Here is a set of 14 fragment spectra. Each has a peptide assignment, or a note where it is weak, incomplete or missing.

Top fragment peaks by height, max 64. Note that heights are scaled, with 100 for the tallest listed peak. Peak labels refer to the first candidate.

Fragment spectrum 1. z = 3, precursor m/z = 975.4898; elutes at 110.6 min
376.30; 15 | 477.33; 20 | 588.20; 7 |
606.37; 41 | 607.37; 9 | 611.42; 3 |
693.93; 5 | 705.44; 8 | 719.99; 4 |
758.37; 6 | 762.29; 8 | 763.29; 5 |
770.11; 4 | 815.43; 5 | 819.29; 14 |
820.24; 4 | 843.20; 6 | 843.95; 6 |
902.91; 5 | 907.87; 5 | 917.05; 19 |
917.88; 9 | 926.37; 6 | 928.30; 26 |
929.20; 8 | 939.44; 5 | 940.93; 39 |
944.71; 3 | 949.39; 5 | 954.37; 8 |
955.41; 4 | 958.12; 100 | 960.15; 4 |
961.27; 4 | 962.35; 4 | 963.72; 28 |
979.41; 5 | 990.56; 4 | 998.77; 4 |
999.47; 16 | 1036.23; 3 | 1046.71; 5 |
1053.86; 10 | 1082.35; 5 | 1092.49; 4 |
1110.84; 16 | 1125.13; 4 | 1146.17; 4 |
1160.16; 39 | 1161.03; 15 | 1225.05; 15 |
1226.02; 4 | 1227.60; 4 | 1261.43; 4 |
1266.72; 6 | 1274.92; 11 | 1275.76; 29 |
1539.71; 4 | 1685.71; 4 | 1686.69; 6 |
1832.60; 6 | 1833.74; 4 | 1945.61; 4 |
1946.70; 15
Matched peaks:
376.30	y(1) +K(tmt)
477.33	y(2) +T
606.37	y(3) +E
705.44	y(4) +V
762.29	y(5) +G
819.29	y(6) +G
979.41	y(7) +C(cam)
1092.49	y(8) +L
693.93	y(10) 2+ +FF
758.37	y(11) 2+ +E
999.47	y(15) 2+
815.43	b(7)
928.30	b(8) +I
770.11	b(13) 2+
1685.71	b(14) +F
917.05	b(15) 2+ +F
1053.86	b(17) 2+ +LC(cam)
1160.16	b(20) 2+ +GGV
1225.05	b(21) 2+ +E
1274.92	b(22) 2+ +T
1046.71	y(16)-H2O 2+
1110.84	b(19) 2+ or y(17)-H2O 2+
607.37	y(3) isotope
820.24	y(6) isotope
929.20	b(8) isotope
Top hit: (ac)-ASEVEEQIPVREEFFLC(cam)GGVETK(tmt) (confident, 99%)
Modifications: acetylation on the N-terminus, carbamidomethylation on C17 and a TMT 6/10/11-plex tag on K23
Calculated monoisotopic mass: 2923.4476 Da
Stretches of unproven order: A1-Q7, P9-E12

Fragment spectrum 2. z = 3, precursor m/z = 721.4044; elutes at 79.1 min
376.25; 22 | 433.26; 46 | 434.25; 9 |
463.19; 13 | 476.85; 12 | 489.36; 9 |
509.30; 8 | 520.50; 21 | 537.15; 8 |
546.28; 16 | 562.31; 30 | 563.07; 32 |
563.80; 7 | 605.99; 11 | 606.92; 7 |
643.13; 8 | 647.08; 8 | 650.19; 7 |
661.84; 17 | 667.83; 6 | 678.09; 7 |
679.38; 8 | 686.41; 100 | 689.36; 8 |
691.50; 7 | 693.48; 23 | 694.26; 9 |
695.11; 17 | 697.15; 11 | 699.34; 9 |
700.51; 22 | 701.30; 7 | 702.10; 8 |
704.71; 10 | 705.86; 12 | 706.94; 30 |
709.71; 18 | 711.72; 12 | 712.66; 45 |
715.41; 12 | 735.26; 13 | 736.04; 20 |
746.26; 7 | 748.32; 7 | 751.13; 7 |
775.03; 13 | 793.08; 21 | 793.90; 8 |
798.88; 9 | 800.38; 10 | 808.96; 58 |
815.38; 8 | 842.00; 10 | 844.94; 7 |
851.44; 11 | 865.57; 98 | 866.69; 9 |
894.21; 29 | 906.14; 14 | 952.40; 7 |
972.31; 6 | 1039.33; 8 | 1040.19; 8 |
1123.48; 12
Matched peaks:
376.25	y(1) +K(tmt)
433.26	y(2) +G
546.28	y(3) +L
693.48	y(4) +F
1123.48	y(8)
562.31	y(8) 2+
605.99	y(9) 2+ +S
952.40	b(7)
476.85	b(7) 2+
520.50	b(8) 2+ +S
661.84	b(11) 2+ +PEG
735.26	b(12) 2+ +F
808.96	b(13) 2+ +F
865.57	b(14) 2+ +L
894.21	b(15) 2+ +G
463.19	b(2)-H2O
715.41	parent-H2O 3+
434.25	y(2) isotope
Top hit: (tmt)-HNASSLLSPEGFFLGK(tmt) (fairly confident, 90%)
Modifications: a TMT 6/10/11-plex tag on the N-terminus and a TMT 6/10/11-plex tag on K16
Calculated monoisotopic mass: 2161.1937 Da
Stretches of unproven order: H1-L7, P9-G11

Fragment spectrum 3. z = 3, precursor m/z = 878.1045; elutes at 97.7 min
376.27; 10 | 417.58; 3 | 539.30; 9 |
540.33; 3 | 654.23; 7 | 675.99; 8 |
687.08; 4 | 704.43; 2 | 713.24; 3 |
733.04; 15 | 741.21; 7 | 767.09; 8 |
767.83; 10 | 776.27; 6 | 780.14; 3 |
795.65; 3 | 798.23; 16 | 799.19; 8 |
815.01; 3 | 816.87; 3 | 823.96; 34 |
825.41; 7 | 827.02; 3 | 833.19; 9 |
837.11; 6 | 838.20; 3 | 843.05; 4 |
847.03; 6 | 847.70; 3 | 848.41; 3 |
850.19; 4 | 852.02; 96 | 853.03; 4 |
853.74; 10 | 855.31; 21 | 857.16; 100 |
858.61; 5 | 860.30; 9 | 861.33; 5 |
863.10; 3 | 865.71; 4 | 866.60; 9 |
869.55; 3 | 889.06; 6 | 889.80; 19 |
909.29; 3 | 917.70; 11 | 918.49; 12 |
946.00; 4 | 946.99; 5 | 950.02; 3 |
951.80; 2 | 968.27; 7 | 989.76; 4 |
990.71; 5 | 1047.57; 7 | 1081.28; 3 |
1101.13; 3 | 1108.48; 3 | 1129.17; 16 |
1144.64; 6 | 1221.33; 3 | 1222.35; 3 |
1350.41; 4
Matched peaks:
376.27	y(1) +K(tmt)
539.30	y(2) +Y
654.23	y(3) +D
741.21	y(4) +S
798.23	y(5) +G
855.31	y(6) +G
968.27	y(7) +I
1144.64	y(19) 2+
1108.48	b(7)
1221.33	b(8) +L
1350.41	b(9) +E
733.04	b(11) 2+ +GG
776.27	b(12) 2+ +S
833.19	b(13) 2+ +L
889.80	b(14) 2+ +I
917.70	b(15) 2+ +G
1047.57	b(18) 2+ +GSD
1129.17	b(19) 2+ +Y
823.96	b(13)-H2O 2+
767.83	b(12)-H2O 2+ or b(12)-NH3 2+
540.33	y(2) isotope
799.19	y(5) isotope
1222.35	b(8) isotope
Top hit: (tmt)-DDNIC(cam)NFLEGGSLIGGSDYK(tmt) (confident, 99%)
Modifications: a TMT 6/10/11-plex tag on the N-terminus, carbamidomethylation on C5 and a TMT 6/10/11-plex tag on K20
Calculated monoisotopic mass: 2631.2892 Da
Stretches of unproven order: D2-F7

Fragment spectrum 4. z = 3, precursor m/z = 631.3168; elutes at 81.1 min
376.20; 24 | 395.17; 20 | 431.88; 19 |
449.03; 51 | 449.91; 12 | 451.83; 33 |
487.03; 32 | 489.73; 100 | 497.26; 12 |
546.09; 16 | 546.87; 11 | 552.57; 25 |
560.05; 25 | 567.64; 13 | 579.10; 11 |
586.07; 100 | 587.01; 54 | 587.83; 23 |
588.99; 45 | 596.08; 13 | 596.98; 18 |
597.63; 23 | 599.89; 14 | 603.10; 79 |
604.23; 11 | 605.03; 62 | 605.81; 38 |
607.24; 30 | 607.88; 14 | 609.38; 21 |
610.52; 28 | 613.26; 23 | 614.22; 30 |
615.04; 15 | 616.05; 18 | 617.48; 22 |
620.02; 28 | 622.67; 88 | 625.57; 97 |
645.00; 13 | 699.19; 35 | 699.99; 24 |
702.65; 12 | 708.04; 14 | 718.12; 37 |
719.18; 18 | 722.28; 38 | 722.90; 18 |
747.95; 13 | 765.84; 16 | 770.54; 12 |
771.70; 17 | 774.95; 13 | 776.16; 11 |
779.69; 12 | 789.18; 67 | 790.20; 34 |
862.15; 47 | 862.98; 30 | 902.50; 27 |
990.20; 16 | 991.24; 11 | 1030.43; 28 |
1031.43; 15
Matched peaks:
449.03	y(3) +NC(cam)R
586.07	y(4) +H
699.19	y(5) +L
862.15	y(6) +Y
990.20	y(7) +Q
588.99	b(3) +(tmt)-DIM
789.18	b(5) +EA
902.50	b(6) +L
451.83	b(6) 2+
1030.43	b(7) +Q
722.28	b(10) 2+ +YLH
431.88	y(6) 2+ or y(3)-NH3
718.12	b(4) or y(11) 2+
449.91	y(3) isotope
790.20	b(5) isotope
862.98	y(6) isotope
991.24	y(7) isotope
1031.43	b(7) isotope
Top hit: (tmt)-DIMEALQYLHNC(cam)R (confident, 99%)
Modifications: a TMT 6/10/11-plex tag on the N-terminus and carbamidomethylation on C12
Calculated monoisotopic mass: 1890.9283 Da
Stretches of unproven order: D1-M3, E4-A5, N11-R13

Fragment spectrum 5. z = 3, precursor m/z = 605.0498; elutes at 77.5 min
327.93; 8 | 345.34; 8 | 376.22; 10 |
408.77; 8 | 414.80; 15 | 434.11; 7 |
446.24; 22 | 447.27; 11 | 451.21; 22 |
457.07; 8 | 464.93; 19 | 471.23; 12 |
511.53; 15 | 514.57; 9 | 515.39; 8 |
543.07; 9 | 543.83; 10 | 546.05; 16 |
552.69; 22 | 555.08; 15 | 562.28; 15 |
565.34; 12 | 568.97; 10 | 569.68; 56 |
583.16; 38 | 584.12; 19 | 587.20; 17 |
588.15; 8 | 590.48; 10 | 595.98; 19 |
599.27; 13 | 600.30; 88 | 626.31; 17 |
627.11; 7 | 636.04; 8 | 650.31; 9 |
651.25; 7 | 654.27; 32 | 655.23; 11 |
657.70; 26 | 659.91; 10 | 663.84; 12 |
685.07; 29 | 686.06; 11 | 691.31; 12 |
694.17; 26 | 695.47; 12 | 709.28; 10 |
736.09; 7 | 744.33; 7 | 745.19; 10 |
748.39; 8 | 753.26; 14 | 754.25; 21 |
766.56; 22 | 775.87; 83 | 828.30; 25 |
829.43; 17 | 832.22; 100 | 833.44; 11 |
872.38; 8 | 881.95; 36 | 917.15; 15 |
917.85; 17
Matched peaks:
376.22	y(1) +K(tmt)
562.28	y(2) +W
709.28	y(3) +F
872.38	y(4) +Y
587.20	b(1) +(tmt)-K(tmt)
828.30	b(3) +LQ
414.80	b(3) 2+
471.23	b(4) 2+ +L
552.69	b(5) 2+ +Y
626.31	b(6) 2+ +F
588.15	b(1) isotope
829.43	b(3) isotope
Top hit: (tmt)-K(tmt)LQLYFWK(tmt) (fairly confident, 90%)
Modifications: a TMT 6/10/11-plex tag on the N-terminus, a TMT 6/10/11-plex tag on K1 and a TMT 6/10/11-plex tag on K8
Calculated monoisotopic mass: 1812.1270 Da
Stretches of unproven order: L2-Q3

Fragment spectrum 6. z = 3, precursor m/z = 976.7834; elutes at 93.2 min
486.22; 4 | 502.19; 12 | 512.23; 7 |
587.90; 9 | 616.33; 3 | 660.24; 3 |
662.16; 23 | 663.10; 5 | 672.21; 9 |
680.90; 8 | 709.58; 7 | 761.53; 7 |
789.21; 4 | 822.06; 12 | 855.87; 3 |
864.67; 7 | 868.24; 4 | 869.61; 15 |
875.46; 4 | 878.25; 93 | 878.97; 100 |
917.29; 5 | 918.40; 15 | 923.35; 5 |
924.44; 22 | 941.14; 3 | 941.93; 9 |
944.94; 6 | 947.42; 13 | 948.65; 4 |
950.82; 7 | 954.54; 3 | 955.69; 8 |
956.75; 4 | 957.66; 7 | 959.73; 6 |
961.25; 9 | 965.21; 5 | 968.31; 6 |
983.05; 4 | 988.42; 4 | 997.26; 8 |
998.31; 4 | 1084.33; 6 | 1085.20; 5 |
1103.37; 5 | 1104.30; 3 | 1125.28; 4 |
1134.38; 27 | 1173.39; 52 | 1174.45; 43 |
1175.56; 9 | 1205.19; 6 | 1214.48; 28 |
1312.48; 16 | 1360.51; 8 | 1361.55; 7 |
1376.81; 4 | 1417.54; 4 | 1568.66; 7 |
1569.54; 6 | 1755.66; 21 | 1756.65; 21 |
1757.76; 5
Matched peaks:
502.19	y(5)
662.16	y(6) +C(cam)
947.42	y(9) +GEV
1173.39	y(11) +PE
1568.66	y(15)
660.24	b(5)
789.21	b(6) +E
917.29	b(8) +GA
988.42	b(9) +A
1103.37	b(10) +D
587.90	b(11) 2+ +A
1360.51	b(13) +GE
680.90	b(13) 2+
1417.54	b(14) +G
822.06	b(16) 2+ +PQ
1755.66	b(17) +I
878.25	b(17) 2+
1084.33	b(21) 2+
1134.38	b(22) 2+ +V
869.61	b(17)-H2O 2+
918.40	b(18)-H2O 2+ or b(18)-NH3 2+
1214.48	b(12)-NH3 or b(23) 2+
1312.48	b(25) 2+ or y(27)-H2O 2+
663.10	y(6) isotope
1104.30	b(10) isotope
1361.55	b(13) isotope
1569.54	y(15) isotope
1756.65	b(17) isotope
Top hit: (tmt)-GSASQEGAADAGEGPQIPEGEVC(cam)PVESA (fairly confident, 90%)
Modifications: a TMT 6/10/11-plex tag on the N-terminus and carbamidomethylation on C23
Calculated monoisotopic mass: 2927.3294 Da
Stretches of unproven order: G1-Q5, G7-A8, G12-E13, P15-Q16, P18-E19, G20-E21, P24-A28

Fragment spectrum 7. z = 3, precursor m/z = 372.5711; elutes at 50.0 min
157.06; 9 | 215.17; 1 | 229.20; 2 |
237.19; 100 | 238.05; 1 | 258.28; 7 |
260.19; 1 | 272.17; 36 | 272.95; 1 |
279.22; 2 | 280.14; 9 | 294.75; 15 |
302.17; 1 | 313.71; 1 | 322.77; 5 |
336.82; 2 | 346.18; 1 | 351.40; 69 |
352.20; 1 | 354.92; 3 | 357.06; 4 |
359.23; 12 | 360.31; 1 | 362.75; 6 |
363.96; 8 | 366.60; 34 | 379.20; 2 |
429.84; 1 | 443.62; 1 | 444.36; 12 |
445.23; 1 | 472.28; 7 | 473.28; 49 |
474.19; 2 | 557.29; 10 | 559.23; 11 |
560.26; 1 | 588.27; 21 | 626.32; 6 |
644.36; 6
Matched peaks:
359.23	y(3) +LAR
472.28	y(4) +L
559.23	y(5) +S
280.14	y(5) 2+
557.29	b(3) +(tmt)-DLV
644.36	b(4) +S
322.77	b(4) 2+
157.06	y(1)-H2O
626.32	b(4)-H2O
366.60	parent-H2O 3+
360.31	y(3) isotope
560.26	y(5) isotope
Top hit: (tmt)-DLVSLLAR (tentative, 60%) or (tmt)-EATLILAR (doubtful, 25%)

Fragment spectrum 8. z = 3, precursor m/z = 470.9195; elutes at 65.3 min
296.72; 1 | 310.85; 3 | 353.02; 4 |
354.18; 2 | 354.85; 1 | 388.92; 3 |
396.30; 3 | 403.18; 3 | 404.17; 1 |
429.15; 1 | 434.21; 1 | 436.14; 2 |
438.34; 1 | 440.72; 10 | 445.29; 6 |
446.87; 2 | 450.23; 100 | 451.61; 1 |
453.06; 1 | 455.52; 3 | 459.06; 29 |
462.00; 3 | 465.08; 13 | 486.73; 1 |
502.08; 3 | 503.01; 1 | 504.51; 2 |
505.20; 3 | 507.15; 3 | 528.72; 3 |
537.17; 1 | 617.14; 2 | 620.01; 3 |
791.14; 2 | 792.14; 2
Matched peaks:
403.18	y(3) +EVR
502.08	y(4) +V
791.14	y(7) +SSD
396.30	y(7) 2+
507.15	b(2) +(tmt)-NY
620.01	b(3) +L
465.08	parent-H2O 3+
404.17	y(3) isotope
Top hit: (tmt)-NYLSSDVEVR (fairly confident, 90%)
Modifications: a TMT 6/10/11-plex tag on the N-terminus
Calculated monoisotopic mass: 1409.7353 Da
Stretches of unproven order: N1-Y2, S4-D6, E8-R10

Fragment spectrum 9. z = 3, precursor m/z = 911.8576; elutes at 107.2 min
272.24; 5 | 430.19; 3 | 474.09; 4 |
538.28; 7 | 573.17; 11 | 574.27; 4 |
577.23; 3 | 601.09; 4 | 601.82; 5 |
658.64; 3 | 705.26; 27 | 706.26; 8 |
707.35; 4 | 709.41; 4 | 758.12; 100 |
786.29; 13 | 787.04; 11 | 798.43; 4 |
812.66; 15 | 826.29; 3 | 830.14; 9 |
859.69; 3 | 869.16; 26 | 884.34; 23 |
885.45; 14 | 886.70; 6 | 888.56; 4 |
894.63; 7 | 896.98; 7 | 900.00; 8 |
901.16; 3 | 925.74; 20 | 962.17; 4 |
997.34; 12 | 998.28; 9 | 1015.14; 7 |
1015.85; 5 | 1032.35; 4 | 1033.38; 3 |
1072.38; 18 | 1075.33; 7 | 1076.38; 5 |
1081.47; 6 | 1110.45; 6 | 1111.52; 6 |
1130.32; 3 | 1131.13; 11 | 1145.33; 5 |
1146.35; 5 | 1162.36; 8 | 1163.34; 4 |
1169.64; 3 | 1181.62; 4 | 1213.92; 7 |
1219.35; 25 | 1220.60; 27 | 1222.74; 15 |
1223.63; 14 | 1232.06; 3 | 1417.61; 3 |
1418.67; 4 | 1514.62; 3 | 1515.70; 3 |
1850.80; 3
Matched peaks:
474.09	y(4)
573.17	y(5) +V
884.34	y(8) +PTI
997.34	y(9) +L
1110.45	y(10) +L
1417.61	y(13) +PPL
709.41	y(13) 2+
1514.62	y(14) +P
758.12	y(14) 2+
786.29	y(15) 2+ +G
830.14	y(16) 2+ +S
430.19	b(2) +(tmt)-SI
577.23	b(3) +F
705.26	b(4) +Q
962.17	b(6) +PC(cam)
1075.33	b(7) +L
1162.36	b(8) +S
1219.35	b(9) +G
812.66	b(13) 2+
869.16	b(14) 2+ +L
925.74	b(15) 2+ +L
1131.13	b(19) 2+
1145.33	b(8)-NH3
1222.74	b(21)-H2O 2+
1072.38	b(18)-H2O 2+ or b(18)-NH3 2+
574.27	y(5) isotope
706.26	b(4) isotope
885.45	y(8) isotope
998.28	y(9) isotope
1076.38	b(7) isotope
1163.34	b(8) isotope
1515.70	y(14) isotope
Top hit: (tmt)-SIFQPC(cam)LSGPPPLLLPTIVTTPR (confident, 99%)
Modifications: a TMT 6/10/11-plex tag on the N-terminus and carbamidomethylation on C6
Calculated monoisotopic mass: 2732.5502 Da
Stretches of unproven order: S1-I2, P5-C6, P11-L13, P16-I18, T20-R23

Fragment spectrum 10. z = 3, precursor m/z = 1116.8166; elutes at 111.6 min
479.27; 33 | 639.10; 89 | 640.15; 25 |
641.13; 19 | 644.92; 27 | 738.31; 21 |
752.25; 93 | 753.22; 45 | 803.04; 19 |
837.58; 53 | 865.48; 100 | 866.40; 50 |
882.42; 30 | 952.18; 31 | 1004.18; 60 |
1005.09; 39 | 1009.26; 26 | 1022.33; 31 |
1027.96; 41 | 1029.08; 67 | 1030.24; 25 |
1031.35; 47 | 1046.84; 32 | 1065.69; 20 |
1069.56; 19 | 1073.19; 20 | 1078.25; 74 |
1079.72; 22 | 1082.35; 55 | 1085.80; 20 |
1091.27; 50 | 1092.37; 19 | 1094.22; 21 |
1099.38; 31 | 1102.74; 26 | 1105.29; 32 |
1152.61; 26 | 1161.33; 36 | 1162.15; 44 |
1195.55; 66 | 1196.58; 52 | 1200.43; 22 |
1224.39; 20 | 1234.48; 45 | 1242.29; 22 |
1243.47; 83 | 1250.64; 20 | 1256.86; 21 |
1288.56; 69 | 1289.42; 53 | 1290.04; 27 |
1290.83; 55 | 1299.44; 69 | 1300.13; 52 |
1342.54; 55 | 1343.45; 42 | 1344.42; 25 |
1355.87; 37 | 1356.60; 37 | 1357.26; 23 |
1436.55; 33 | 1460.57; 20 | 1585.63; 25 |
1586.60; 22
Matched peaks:
479.27	y(4)
639.10	y(5) +C(cam)
752.25	y(6) +L
865.48	y(7) +L
1288.56	y(10) +PYY
644.92	y(10) 2+
882.42	y(15) 2+
1004.18	y(18) 2+ +GGE
1256.86	y(22) 2+
738.31	b(5)
837.58	b(6) +V
1009.26	b(8) +DG
1195.55	b(9) +W
1342.54	b(10) +F
1585.63	b(13) +GGE
1031.35	b(18) 2+
1079.72	b(19) 2+ +P
1161.33	b(20) 2+ +Y
1299.44	b(22) 2+ +YL
1355.87	b(23) 2+ +L
1290.04	b(22)-H2O 2+
640.15	y(5) isotope
753.22	y(6) isotope
866.40	y(7) isotope
1196.58	b(9) isotope
1289.42	y(10) isotope
1343.45	b(10) isotope
1586.60	b(13) isotope
Top hit: (tmt)-SNGSYVDGWFGGEC(cam)GSGNPYYLLC(cam)GSC(cam)R (fairly confident, 90%)
Modifications: a TMT 6/10/11-plex tag on the N-terminus, carbamidomethylation on C14, carbamidomethylation on C24 and carbamidomethylation on C27
Calculated monoisotopic mass: 3347.4273 Da
Stretches of unproven order: S1-Y5, D7-G8, G11-E13, C14-N18, G25-R28

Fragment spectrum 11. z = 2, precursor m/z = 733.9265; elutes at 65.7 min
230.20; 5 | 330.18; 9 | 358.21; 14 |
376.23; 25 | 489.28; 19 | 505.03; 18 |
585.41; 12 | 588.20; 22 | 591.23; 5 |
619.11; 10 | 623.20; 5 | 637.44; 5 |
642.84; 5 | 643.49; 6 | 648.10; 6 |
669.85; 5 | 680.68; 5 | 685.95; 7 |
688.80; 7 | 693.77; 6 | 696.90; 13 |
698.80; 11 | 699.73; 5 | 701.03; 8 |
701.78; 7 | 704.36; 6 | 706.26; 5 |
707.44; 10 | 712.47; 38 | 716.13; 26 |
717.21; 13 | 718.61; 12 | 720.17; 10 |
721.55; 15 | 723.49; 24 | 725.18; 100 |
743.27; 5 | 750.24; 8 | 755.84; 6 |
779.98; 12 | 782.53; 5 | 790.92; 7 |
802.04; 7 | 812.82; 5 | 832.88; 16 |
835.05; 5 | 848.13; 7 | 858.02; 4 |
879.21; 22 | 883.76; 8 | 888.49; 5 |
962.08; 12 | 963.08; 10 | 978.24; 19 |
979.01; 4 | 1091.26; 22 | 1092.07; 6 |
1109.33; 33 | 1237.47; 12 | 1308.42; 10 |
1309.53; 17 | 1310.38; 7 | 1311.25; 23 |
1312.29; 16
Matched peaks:
376.23	y(1) +K(tmt)
489.28	y(2) +L
588.20	y(3) +V
848.13	y(5) +ME
962.08	y(6) +N
1109.33	y(7) +F
505.03	b(2) +(tmt)-QF
619.11	b(3) +N
750.24	b(4) +M
879.21	b(5) +E
978.24	b(6) +V
1091.26	b(7) +L
330.18	a(1)
591.23	a(3)
358.21	b(1) or y(1)-H2O
725.18	parent-H2O 2+
1092.07	b(7) isotope
Top hit: (tmt)-QFNMEVLK(tmt) (confident, 99%)
Modifications: a TMT 6/10/11-plex tag on the N-terminus and a TMT 6/10/11-plex tag on K8
Calculated monoisotopic mass: 1465.8369 Da
Stretches of unproven order: none

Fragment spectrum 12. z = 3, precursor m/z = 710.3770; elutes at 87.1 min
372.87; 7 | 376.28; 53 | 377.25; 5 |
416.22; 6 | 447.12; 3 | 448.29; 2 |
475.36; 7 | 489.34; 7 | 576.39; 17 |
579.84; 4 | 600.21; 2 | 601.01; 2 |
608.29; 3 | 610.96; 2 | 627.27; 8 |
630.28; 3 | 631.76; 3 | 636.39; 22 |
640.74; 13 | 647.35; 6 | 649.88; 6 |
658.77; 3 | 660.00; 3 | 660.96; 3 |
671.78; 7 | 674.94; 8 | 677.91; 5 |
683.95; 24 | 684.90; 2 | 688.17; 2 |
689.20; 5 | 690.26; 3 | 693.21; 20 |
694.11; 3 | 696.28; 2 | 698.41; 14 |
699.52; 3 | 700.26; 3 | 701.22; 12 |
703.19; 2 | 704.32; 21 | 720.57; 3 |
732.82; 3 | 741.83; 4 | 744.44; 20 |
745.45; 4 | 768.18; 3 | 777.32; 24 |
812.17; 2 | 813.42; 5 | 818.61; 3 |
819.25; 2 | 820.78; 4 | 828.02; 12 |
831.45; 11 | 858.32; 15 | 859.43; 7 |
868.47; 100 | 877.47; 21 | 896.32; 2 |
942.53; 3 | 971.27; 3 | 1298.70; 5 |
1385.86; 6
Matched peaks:
376.28	y(1) +K(tmt)
475.36	y(2) +V
576.39	y(3) +T
647.35	y(4) +A
636.39	y(10) 2+
671.78	y(11) 2+ +A
720.57	y(12) 2+ +P
858.32	b(6)
741.83	b(12) 2+
777.32	b(13) 2+ +A
828.02	b(14) 2+ +T
877.47	b(15) 2+ +V
627.27	y(10)-H2O 2+
868.47	b(15)-H2O 2+
704.32	parent-H2O 3+
377.25	y(1) isotope
859.43	b(6) isotope
Top hit: (tmt)-SEPFPAPPEDDAATVK(tmt) (fairly confident, 90%)
Modifications: a TMT 6/10/11-plex tag on the N-terminus and a TMT 6/10/11-plex tag on K16
Calculated monoisotopic mass: 2128.1094 Da
Stretches of unproven order: S1-F4, P7-A12

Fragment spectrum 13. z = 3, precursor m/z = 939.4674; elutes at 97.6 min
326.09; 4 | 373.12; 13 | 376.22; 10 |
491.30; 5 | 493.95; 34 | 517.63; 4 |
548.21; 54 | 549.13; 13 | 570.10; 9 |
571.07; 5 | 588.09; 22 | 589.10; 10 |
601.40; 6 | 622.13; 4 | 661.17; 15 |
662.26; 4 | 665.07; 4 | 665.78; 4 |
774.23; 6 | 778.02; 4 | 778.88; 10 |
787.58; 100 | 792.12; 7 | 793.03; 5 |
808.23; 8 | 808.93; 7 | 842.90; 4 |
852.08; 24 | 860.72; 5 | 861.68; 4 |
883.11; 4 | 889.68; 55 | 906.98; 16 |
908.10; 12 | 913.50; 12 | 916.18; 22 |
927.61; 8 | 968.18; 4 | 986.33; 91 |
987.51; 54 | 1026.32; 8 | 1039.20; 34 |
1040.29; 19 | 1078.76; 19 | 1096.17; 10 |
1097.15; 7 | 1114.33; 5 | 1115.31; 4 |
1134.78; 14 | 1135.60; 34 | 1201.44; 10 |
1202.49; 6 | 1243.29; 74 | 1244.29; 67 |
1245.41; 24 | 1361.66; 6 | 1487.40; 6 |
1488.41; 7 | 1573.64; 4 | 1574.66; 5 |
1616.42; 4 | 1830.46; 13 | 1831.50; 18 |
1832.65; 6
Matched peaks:
376.22	y(1) +K(tmt)
491.30	y(2) +D
548.21	y(3) +G
661.17	y(4) +I
774.23	y(5) +L
986.33	y(7) +PD
493.95	y(7) 2+
1114.33	y(8) +Q
1201.44	y(9) +S
601.40	y(9) 2+
665.07	y(10) 2+ +Q
1573.64	y(12) +PF
787.58	y(12) 2+
860.72	y(13) 2+ +F
889.68	y(14) 2+ +G
883.11	b(5)
1039.20	b(7) +GV
1096.17	b(8) +G
1243.29	b(9) +F
1487.40	b(11) +PF
808.23	b(12) 2+ +Q
1830.46	b(14) +SQ
916.18	b(14) 2+
1078.76	b(17) 2+ +PDL
1134.78	b(18) 2+ +I
842.90	b(13)-H2O 2+
906.98	b(14)-H2O 2+
778.88	y(12)-NH3 2+ or y(12)-H2O 2+
852.08	b(13) 2+ or y(13)-H2O 2+
549.13	y(3) isotope
662.26	y(4) isotope
987.51	y(7) isotope
1040.29	b(7) isotope
1097.15	b(8) isotope
1115.31	y(8) isotope
1202.49	y(9) isotope
1244.29	b(9) isotope
1574.66	y(12) isotope
1831.50	b(14) isotope
Top hit: (tmt)-EMYDDGVGFPFQSQPDLIGDK(tmt) (confident, 99%)
Modifications: a TMT 6/10/11-plex tag on the N-terminus and a TMT 6/10/11-plex tag on K21
Calculated monoisotopic mass: 2815.3780 Da
Stretches of unproven order: E1-D5, G6-V7, P10-F11, P15-D16

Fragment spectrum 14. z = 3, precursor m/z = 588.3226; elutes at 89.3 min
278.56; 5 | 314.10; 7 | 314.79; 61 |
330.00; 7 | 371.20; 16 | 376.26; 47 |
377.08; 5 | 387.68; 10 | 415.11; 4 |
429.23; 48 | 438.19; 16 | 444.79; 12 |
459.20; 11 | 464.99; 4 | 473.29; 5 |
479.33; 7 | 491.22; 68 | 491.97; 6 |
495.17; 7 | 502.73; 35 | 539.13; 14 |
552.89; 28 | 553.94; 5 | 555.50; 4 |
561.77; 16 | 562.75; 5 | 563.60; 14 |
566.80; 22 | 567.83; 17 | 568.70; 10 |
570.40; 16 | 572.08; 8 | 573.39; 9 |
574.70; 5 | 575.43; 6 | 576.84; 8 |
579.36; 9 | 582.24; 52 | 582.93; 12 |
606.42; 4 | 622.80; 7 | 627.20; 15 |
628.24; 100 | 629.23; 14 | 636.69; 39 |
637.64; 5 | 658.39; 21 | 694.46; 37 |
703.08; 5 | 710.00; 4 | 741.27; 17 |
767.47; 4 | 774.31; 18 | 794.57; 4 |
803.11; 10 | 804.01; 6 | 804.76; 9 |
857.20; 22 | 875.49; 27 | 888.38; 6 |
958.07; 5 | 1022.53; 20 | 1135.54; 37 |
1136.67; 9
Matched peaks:
376.26	y(1) +K(tmt)
491.22	y(2) +D
628.24	y(3) +H
314.79	y(3) 2+
741.27	y(4) +L
371.20	y(4) 2+
888.38	y(5) +F
444.79	y(5) 2+
495.17	y(6) 2+ +T
710.00	y(10) 2+
459.20	b(2) +(tmt)-DN
627.20	b(4) +PA
774.31	b(5) +F
387.68	b(5) 2+
875.49	b(6) +T
438.19	b(6) 2+
1022.53	b(7) +F
1135.54	b(8) +L
636.69	b(9) 2+ +H
694.46	b(10) 2+ +D
473.29	y(2)-H2O
539.13	b(3)-NH3
429.23	b(6)-H2O 2+
502.73	b(7)-H2O 2+
582.24	parent-H2O 3+
377.08	y(1) isotope
629.23	y(3) isotope
Top hit: (tmt)-DNPAFTFLHDK(tmt) (confident, 99%)
Modifications: a TMT 6/10/11-plex tag on the N-terminus and a TMT 6/10/11-plex tag on K11
Calculated monoisotopic mass: 1761.9456 Da
Stretches of unproven order: P3-A4

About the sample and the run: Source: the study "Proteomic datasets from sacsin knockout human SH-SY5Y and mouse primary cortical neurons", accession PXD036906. organism=Mus musculus. Protease for the digest: trypsin. Acquired with CID fragmentation. Expect fragment mass errors of up to 0.5 m/z.